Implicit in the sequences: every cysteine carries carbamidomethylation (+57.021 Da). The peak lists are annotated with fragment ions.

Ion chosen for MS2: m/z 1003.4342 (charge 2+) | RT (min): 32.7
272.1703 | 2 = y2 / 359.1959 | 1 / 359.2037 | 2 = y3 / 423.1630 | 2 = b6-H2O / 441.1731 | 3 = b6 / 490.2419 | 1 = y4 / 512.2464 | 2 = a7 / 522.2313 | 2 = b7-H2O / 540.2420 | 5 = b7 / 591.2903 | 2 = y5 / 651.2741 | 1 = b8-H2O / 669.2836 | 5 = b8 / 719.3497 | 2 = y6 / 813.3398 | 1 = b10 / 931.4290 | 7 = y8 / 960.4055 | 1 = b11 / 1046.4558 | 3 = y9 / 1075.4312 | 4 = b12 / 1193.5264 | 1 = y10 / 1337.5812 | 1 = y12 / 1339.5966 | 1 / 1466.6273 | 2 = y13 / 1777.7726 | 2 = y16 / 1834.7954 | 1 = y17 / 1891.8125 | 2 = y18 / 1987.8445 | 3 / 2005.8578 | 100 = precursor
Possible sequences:
1. GGGGPDVEGSFDPDQTMSPR - firm
Molecular formula: C82H124N24O33S
Monoisotopic mass: 2004.8483 Da
Precursor error: +2.7 ppm
Matched intensity: 96%
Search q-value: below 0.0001
Source protein: 3-oxoacyl-[acyl-carrier-protein] synthase 2 (CCNA_01750, A0A0H3CA77)
Observed mass: 2004.854 Da
Residues whose order the peaks leave open: P5-D6, G9-S10, P13-D14, P19-R20

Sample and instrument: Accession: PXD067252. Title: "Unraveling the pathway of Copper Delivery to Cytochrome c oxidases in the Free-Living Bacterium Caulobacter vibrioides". Material from Caulobacter vibrioides NA1000 was analysed. Washed cell pellets lysed by pressure disruption with 0.01% SDS; FASP with DTT/iodoacetamide and overnight trypsin digestion; nanoElute C18 25 cm nano-LC coupled to timsTOF Pro, DDA-PASEF, Mascot search. Experimental condition: strain: NA1000; material: whole cells. Proteins were digested with trypsin. Instrument for these spectra: timsTOF Pro.